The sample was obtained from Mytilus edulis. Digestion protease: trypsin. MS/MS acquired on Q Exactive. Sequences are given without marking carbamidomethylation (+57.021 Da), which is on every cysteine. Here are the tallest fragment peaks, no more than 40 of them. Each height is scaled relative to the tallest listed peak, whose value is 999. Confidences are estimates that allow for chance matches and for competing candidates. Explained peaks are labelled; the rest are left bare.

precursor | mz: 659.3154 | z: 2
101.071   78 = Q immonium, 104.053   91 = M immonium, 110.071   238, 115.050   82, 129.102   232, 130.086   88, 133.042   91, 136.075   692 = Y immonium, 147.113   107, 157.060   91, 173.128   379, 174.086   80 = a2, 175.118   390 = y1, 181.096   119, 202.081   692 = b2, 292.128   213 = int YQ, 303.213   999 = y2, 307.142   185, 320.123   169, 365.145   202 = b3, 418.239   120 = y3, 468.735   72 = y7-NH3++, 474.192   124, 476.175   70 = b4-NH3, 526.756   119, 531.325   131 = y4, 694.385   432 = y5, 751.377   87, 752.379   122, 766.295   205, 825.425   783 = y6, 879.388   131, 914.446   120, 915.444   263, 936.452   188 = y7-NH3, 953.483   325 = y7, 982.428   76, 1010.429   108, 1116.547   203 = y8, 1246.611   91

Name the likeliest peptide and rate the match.
#1 SNYQMYIDKR (99%)

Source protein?
Guanylate cyclase (MEDL_20073, A0A8S3RGD5), residues 282 to 291; number of other genes with the same peptide: 1.

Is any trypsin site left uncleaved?
The enzyme failed to cut after K9, giving a count of 1.

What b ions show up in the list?
b2 and b3.